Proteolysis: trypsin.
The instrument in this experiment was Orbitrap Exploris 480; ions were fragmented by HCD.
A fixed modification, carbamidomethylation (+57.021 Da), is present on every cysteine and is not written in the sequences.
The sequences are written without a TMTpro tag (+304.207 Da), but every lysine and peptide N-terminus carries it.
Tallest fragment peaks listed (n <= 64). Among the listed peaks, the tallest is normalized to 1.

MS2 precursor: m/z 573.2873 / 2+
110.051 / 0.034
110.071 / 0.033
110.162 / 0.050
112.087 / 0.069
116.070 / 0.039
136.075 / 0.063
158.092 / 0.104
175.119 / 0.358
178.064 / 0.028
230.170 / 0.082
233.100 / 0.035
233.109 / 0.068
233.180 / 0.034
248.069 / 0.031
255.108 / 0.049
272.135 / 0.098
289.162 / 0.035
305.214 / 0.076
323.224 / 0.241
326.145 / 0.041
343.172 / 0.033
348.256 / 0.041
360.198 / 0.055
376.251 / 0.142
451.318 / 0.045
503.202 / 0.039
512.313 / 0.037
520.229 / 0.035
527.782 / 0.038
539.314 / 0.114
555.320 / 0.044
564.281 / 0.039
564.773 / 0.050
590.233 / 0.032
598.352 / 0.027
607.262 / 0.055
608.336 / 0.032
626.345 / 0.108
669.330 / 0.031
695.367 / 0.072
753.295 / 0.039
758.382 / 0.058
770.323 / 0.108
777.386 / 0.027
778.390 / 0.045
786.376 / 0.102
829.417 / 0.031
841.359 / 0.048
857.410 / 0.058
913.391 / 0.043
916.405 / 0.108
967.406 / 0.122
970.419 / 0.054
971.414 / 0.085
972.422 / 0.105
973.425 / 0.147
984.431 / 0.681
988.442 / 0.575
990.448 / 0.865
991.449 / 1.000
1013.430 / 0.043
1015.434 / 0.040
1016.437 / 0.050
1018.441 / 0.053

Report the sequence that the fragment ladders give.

Precursor m/z = 573.2873, charge = 2+, neutral mass = 1144.560 Da.

y ladder, starting at 19.018 for water plus a proton, read from the C-terminus:
y1 175.119: +156.101 = R
y2 289.162: +114.043 = N
y3 360.198: +71.036 = A
y4 520.229: +160.031 = C(+57.02)
y5 607.262: +87.033 = S
y6 770.323: +163.061 = Y
Interval from the last y ion to the full peptide (MH+): 375.24 = A with the terminal +304.21

Reading from the N-terminal end, the b series starts at a proton (1.007):
b1 376.251: +375.244 = A with the terminal +304.21
b2 539.314: +163.063 = Y
b3 626.345: +87.031 = S
b4 786.376: +160.031 = C(+57.02)
b5 857.410: +71.034 = A
Taking water and the last b ion from MH+ leaves 270.15 = a gap (could be N + R, in either order)

Spectrum assigned to AYSCANR (calc. 1144.562 Da).

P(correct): 99%
Peak assignments: y1 175.119, y2 289.162, y3 360.198, y4 520.229, y5 607.262, y6 770.323, b1 376.251, b2 539.314, b3 626.345, b4 786.376, b5 857.410, y1-NH3 158.092, y2-NH3 272.135, y3-NH3 343.172, y4-NH3 503.202, y5-NH3 590.233, y6-NH3 753.295, b3-H2O 608.336, a1 348.256, a3 598.352, a4 758.382, a5 829.417, parent-H2O²⁺ 564.281, parent-NH3²⁺ 564.773, Imm-R-NH3 112.087, Imm-Y 136.075, cleaved tag 305.214